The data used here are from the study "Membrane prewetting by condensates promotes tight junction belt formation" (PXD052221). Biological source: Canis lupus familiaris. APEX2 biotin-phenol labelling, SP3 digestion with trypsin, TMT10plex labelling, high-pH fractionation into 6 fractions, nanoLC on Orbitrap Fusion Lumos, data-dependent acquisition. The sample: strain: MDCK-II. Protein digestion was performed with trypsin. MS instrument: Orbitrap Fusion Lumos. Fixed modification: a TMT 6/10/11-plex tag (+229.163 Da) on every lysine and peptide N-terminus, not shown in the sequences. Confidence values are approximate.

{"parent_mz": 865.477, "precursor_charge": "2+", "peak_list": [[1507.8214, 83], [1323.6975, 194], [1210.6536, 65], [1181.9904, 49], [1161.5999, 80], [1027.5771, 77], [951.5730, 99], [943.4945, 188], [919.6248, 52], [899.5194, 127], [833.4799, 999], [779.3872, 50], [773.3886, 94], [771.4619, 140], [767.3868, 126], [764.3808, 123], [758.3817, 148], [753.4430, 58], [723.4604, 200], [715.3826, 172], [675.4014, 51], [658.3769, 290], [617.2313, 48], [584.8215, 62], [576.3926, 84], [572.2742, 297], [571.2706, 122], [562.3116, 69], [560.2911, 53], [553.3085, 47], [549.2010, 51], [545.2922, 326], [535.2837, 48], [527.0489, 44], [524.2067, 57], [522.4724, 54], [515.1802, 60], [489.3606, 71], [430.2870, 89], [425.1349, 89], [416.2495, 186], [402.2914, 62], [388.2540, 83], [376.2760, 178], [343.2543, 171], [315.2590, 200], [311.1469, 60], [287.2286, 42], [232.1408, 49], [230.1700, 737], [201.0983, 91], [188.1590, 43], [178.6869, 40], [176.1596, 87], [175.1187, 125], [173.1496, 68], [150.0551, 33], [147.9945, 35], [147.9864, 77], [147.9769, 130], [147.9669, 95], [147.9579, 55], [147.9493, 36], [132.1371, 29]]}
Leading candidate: ISM(ox)SDLDFSLK, very high
Modified residues: oxidation on M3
Molecular formula: C71[13C]8H130N14[15N]2O24S
Calculated mass: 1728.9374 Da
Backbone bonds with an ion: 7 of 10
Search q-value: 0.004
From protein: AHNAK nucleoprotein (AHNAK, A0A8C0MJ24)
Neutral mass: 1728.939 Da
Residues the ladder does not order: M3-D5, L6-D7
Peak labels:
ion	m/z
y1	376.2760
y2	489.3606
y3	576.3926
y4	723.4604
y6	951.5730
b1	343.2543
b2	430.2870
b5	779.3872
y10-CH4SO	1323.6975
b5-CH4SO	715.3826
b7-CH4SO	943.4945
a1	315.2590
a2	402.2914
precursor-CH4SO++	833.4799
intact tag	230.1700